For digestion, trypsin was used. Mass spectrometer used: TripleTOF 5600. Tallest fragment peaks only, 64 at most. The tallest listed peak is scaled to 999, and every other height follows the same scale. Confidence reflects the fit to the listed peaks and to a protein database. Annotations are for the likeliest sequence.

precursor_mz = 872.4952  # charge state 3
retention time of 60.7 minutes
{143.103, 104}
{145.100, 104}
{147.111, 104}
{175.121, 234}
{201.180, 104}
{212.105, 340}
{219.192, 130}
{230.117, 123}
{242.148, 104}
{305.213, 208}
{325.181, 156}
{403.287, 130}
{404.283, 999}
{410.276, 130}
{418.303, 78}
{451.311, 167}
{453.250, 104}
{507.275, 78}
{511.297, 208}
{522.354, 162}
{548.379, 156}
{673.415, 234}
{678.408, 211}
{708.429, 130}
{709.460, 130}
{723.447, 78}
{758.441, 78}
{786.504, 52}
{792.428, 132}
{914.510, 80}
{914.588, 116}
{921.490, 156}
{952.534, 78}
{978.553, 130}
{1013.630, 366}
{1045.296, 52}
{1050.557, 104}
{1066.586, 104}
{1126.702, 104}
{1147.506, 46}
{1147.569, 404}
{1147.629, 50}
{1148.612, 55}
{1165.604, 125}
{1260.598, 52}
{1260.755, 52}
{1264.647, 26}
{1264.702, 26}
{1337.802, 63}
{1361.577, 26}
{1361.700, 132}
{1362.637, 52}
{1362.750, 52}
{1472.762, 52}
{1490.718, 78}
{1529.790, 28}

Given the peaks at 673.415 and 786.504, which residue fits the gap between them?
Difference 113.089, in line with leucine or isoleucine (L/I) (residue mass 113.084).

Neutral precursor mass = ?
Applying (m/z − 1.00728) × 3 yields 2614.464 Da.

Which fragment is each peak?
175.121: y1, 305.213: cleaved tag, 404.283: b1, 673.415: b4, 786.504: b5, 792.428: y6, 921.490: y7, 1013.630: b7, 1126.702: b8, 1147.569: y9, 1337.802: b10-H2O, 1361.700: y11, 1472.762: y12-NH3

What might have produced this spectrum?
1. (itraq8)-VPATLQVLQTLPEENYQVLR [99%]

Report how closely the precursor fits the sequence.
Since the calculated m/z is 872.4952, the error works out to 0.0 ppm.